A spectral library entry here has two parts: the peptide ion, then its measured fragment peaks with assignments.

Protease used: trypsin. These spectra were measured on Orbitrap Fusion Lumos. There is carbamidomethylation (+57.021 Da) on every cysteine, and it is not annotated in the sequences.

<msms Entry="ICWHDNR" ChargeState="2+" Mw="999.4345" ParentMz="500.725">
<x>110.071 112.087 113.509 121.956 129.102 130.066 131.118 133.043 136.076 141.095 145.569 147.113 157.133 158.091 159.091 175.118 242.149 246.127 253.033 253.092 257.095 257.122 260.197 271.129 274.121 289.161 319.122 324.144 347.117 355.652 366.176 369.191 376.191 387.162 404.190 435.177 439.169 461.247 484.174 506.666 524.218 541.247 582.163 599.202 608.807 710.297 712.285 713.263 727.324 760.390 870.331 887.354</x>
<intensity>11 2 1 2 8 3 22 7 2 2 2 3 4 2 12 11 10 10 2 6 11 2 3 23 28 68 14 7 3 11 3 3 2 2 25 6 3 2 4 2 6 59 3 7 2 6 5 3 100 8 21 100</intensity>
<ann>"imm(H)" "imm(R-NH3)" "" "" "" "" "" "imm(C(cam))" "" "" "" "" "" "y1-NH3" "imm(W)" "y1" "" "a2" "" "int HD" "" "" "" "y4++" "b2" "y2" "int CW-CO" "int WH" "int CW" "y5-NH3++" "" "" "" "y3-NH3" "y3" "y6-H2O++" "int WHD" "" "int CWH" "" "y4-NH3" "y4" "" "int CWHD" "" "y5-NH3" "b5" "" "y5" "" "y6-NH3" "y6"</ann>
</msms>
Estimated probability: 0.99

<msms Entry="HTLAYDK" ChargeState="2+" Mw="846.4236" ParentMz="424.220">
<x>105.066 110.071 116.070 129.102 130.086 136.075 143.081 147.113 158.092 161.092 164.034 166.097 171.076 175.119 181.061 183.113 185.165 187.144 188.103 189.087 195.089 199.071 200.140 202.082 212.103 213.159 215.138 216.098 218.150 223.155 226.119 239.113 244.130 262.139 270.146 273.119 283.139 286.174 290.161 315.166 332.191 384.186 386.202 402.198 405.224 413.225 415.212 419.224 429.247 430.249 485.269 496.239 532.308 543.287 544.293 595.282 609.325 631.376 657.378 683.316 708.366 710.370 741.427 742.410</x>
<intensity>60 100 14 33 24 19 10 35 5 9 8 5 6 13 33 5 9 9 5 6 6 9 5 11 9 9 7 81 20 11 7 20 5 16 5 9 7 10 5 28 26 5 6 13 6 7 9 65 16 25 7 9 52 5 14 13 5 63 8 5 19 9 9 19</intensity>
<ann>"" "imm(H)" "" "y1-H2O" "y1-NH3" "imm(Y)" "" "y1" "" "" "" "" "" "" "" "" "" "" "" "" "" "" "" "" "" "" "" "" "" "" "" "b2" "y2-H2O" "y2" "" "" "" "int TLA" "" "" "" "" "" "" "b4-H2O" "" "p-H2O++" "" "" "" "" "y4" "" "" "" "" "y5" "" "" "b6-H2O" "" "y6" "" ""</ann>
</msms>
Estimated probability: 0.99

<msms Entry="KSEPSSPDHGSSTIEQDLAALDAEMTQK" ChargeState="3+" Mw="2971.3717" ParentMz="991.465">
<x>129.102 129.111 201.087 216.133 230.113 240.097 244.094 257.159 258.144 275.172 297.154 309.156 327.167 335.049 345.177 355.124 371.193 373.133 376.218 447.165 468.204 489.248 500.233 507.260 525.819 541.248 589.757 622.262 636.298 640.283 640.776 649.287 678.275 691.823 702.300 707.340 822.368 828.366 834.878 883.390 894.355 917.384 935.452 939.434 948.436 948.924 965.427 966.435 983.963 1006.490 1024.823 1077.521 1109.492 1190.594 1192.622 1195.524 1261.538 1305.614 1392.629 1411.645 1421.626 1438.581 1539.686 1782.775</x>
<intensity>50 9 10 9 13 14 10 11 22 12 9 11 10 8 27 15 15 9 43 8 10 9 10 40 8 9 14 11 16 46 14 14 9 8 9 51 60 17 15 15 10 11 55 16 13 11 11 17 16 66 10 71 23 13 12 16 54 15 21 19 9 12 30 100</intensity>
<ann>"y1-H2O" "" "int AE" "b2" "int TQ" "" "int QD" "y2-H2O" "y2-NH3" "y2" "" "" "b3-H2O" "" "b3" "int EQD-H2O" "int IEQ" "int EQD" "y3" "" "" "y4-H2O" "" "y4" "" "" "b12-H2O++" "" "y5" "b13-H2O++" "b13-NH3++" "b13++" "" "" "" "y6" "y7" "b8" "" "b17-NH3++" "" "" "y8" "b18-H2O++" "b18++" "" "b9" "" "b19++" "y9" "" "y10" "b11" "y11" "" "" "" "y12" "b14-H2O" "" "" "" "b15" "b17"</ann>
</msms>
Estimated probability: 0.99

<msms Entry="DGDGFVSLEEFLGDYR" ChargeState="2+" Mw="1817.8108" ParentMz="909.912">
<x>110.071 120.081 127.049 129.102 136.075 147.112 148.149 159.091 169.133 172.071 175.118 177.101 178.190 183.149 197.129 200.139 201.123 211.107 211.144 217.133 228.134 240.135 245.129 275.170 287.098 299.171 312.154 321.157 327.093 331.138 338.182 389.144 396.208 424.199 428.158 429.147 445.180 446.168 464.188 471.188 474.165 485.306 510.230 521.238 555.214 571.271 623.317 671.389 684.351 685.422 766.344 770.378 849.387 899.431 1028.473 1031.404 1141.550 1142.570 1211.553 1228.581 1230.608 1249.636 1327.654 1396.697</x>
<intensity>18 28 4 10 9 7 5 4 7 7 17 10 5 6 4 11 4 4 6 7 17 5 4 4 4 7 6 4 8 5 99 4 5 16 12 5 6 11 4 5 8 15 10 6 5 12 9 5 6 4 8 19 6 20 34 4 13 9 4 100 7 5 23 5</intensity>
<ann>"" "imm(F)" "" "" "imm(Y)" "" "" "" "" "" "y1" "" "" "" "" "" "int SL" "" "" "" "" "" "" "" "" "" "" "y2-NH3" "b4-H2O" "" "y2" "" "" "" "" "" "" "" "" "" "b5-H2O" "" "y4" "" "" "y9++" "y5" "" "" "" "" "y6" "" "y7" "y8" "" "y9" "" "y10-NH3" "y10" "" "" "y11" ""</ann>
</msms>
Estimated probability: 0.99